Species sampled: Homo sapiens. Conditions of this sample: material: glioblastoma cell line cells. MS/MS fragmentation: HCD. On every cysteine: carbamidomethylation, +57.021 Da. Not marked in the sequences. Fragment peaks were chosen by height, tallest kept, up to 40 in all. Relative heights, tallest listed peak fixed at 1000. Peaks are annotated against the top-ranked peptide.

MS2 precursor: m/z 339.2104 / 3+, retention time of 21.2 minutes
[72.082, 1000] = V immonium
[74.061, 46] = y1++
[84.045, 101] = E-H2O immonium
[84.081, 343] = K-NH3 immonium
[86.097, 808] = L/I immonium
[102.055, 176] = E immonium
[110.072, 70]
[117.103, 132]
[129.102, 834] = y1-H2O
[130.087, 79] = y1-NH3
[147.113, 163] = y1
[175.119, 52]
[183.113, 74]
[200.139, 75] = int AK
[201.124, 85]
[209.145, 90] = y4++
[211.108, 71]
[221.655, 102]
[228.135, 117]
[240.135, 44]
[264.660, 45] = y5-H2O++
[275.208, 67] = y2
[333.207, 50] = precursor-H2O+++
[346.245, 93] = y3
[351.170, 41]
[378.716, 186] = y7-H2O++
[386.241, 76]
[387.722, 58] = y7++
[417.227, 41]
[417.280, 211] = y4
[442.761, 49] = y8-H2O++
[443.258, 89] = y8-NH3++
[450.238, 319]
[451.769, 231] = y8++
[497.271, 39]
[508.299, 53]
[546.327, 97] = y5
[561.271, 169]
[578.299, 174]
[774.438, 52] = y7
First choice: LKEVEAAKK
Confidence: 99%
Calculated mass: 1014.6073 Da | Intensity explained: 75% | Bond coverage: 7 of 8 | From protein: Protein kinase C and casein kinase substrate in neurons protein 2 (PACSIN2, Q9UNF0) | Protein positions: 149-157 | Measured neutral mass: 1014.609 Da